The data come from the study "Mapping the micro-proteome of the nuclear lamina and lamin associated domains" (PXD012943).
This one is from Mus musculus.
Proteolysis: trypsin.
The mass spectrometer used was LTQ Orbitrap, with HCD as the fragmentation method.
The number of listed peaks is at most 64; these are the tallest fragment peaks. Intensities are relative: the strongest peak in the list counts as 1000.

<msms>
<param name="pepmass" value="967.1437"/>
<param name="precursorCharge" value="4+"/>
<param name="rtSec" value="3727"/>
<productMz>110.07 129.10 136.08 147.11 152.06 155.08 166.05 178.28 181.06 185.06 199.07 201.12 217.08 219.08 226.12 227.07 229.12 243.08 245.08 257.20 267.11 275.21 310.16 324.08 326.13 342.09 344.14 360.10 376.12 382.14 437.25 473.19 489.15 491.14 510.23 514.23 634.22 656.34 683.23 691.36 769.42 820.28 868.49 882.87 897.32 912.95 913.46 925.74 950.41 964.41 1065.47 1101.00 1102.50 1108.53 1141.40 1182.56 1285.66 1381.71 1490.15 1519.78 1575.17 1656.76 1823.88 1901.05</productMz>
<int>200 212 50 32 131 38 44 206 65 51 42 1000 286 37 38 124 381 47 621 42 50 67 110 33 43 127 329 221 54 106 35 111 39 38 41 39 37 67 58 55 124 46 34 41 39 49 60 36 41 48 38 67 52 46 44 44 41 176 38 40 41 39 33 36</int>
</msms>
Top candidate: DLDEMDEDEDEDDVGEHEDDHPGMEVVLHEDKK
Confidence in the match: 0.90
Competing matches: -
Mods: none
Chemical formula: C156H233N41O70S2
Calculated monoisotopic mass: 3864.5374 Da
Bonds covered: 10 of 32
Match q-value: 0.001
From protein: 116 kDa U5 small nuclear ribonucleoprotein component (Eftud2, A2AH85)
Location: 32-64
Species: Mus musculus
Neutral mass: 3864.546 Da
Fragment annotation: y1 147.11, y2 275.21, y5 656.34, y6 769.42, y7 868.49, y12 1381.71, y12(2+) 691.36, y19(2+) 1101.00, b2 229.12, b3 344.14, b4 473.19, y1-H2O 129.10, y2-H2O 257.20, b3-H2O 326.13, a2 201.12, PG internal 155.08, DE-CO internal 217.08, DE-H2O internal 227.07, DE internal 245.08, EH internal 267.11, DED-H2O internal 342.09, DED internal 360.10, DEM internal 376.12, HED internal 382.14, DEDE internal 489.15, DEMD internal 491.14, HEDK internal 510.23, PGMEV internal 514.23, H immonium 110.07